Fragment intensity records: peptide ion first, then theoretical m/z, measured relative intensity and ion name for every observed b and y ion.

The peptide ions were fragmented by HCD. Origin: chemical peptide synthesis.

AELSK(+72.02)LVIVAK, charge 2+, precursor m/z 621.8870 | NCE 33
147.113,0.19 <y1>
201.087,1.00 <b2>
218.150,0.38 <y2>
314.171,0.12 <b3>
317.218,0.33 <y3>
401.203,0.05 <b4>
421.789,0.07 <y7²⁺>
430.302,0.35 <y4>
465.305,0.08 <y8²⁺>
521.847,0.08 <y9²⁺>
529.371,0.30 <y5>
601.319,0.04 <b5>
642.455,0.46 <y6>
714.403,0.03 <b6>
813.472,0.03 <b7>
842.571,0.31 <y7>
929.603,0.72 <y8>
1042.687,0.35 <y9>

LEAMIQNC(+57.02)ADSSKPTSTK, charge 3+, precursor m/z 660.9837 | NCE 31
147.113,0.34 <y1>
168.100,0.01 <y3²⁺>
243.134,1.00 <b2>
248.160,0.24 <y2>
267.150,0.01 <y5²⁺>
314.171,0.68 <b3>
331.198,0.02 <y6²⁺>
335.193,0.09 <y3>
436.240,0.03 <y4>
445.212,0.30 <b4>
511.262,0.18 <y10²⁺>
533.293,0.60 <y5>
558.296,0.13 <b5>
591.277,0.20 <y11²⁺>
648.298,0.12 <y12²⁺>
712.328,0.17 <y13²⁺>
748.420,0.05 <y7>
768.870,0.12 <y14²⁺>
773.355,0.01 <b14²⁺>
834.390,0.11 <y15²⁺>
869.909,0.10 <y16²⁺>
950.479,0.13 <y9>
1021.516,0.24 <y10>
1146.492,0.01 <b10>
1181.547,0.10 <y11>
1295.590,0.13 <y12>
1423.648,0.01 <y13>
1536.732,0.07 <y14>

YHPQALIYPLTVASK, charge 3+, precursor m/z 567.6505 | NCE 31
147.113,0.37 <y1>
234.145,0.15 <y2>
299.143,0.08 <b5²⁺>
301.130,0.25 <b2>
305.182,0.11 <y3>
355.685,0.10 <b6²⁺>
358.221,0.79 <y7²⁺>
398.182,0.02 <b3>
404.250,0.05 <y4>
412.227,0.09 <b7²⁺>
439.753,0.17 <y8²⁺>
493.758,0.04 <b8²⁺>
505.298,0.27 <y5>
526.241,0.06 <b4>
542.285,0.08 <b9²⁺>
597.278,0.33 <b5>
618.382,0.28 <y6>
649.351,0.03 <b11²⁺>
710.362,0.71 <b6>
715.435,1.00 <y7>
823.446,0.75 <b7>
878.498,0.38 <y8>
986.509,0.08 <b8>
991.582,0.10 <y9>
1083.562,0.01 <b9>
1175.703,0.01 <y11>

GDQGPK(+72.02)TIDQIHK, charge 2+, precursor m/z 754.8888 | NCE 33
147.113,0.31 <y1>
173.056,0.24 <b2>
284.172,0.82 <y2>
301.114,0.20 <b3>
358.136,0.21 <b4>
397.256,0.16 <y3>
455.188,0.04 <b5>
525.314,0.31 <y4>
527.798,0.07 <y8²⁺>
576.325,0.68 <y9²⁺>
604.835,0.28 <y10²⁺>
640.341,0.61 <y5>
655.305,0.05 <b6>
668.865,0.17 <y11²⁺>
726.378,0.07 <y12²⁺>
753.425,0.49 <y6>
854.473,1.00 <y7>
1054.589,0.21 <y8>
1151.642,0.59 <y9>
1208.663,0.63 <y10>
1362.665,0.04 <b12>

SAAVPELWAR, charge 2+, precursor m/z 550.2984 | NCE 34
159.076,0.28 <b2>
175.119,0.18 <y1>
230.114,0.58 <b3>
246.156,0.03 <y2>
329.182,0.05 <b4>
386.211,0.15 <y6²⁺>
432.235,0.03 <y3>
545.319,0.10 <y4>
674.362,0.05 <y5>
771.415,1.00 <y6>
870.483,0.06 <y7>
941.520,0.09 <y8>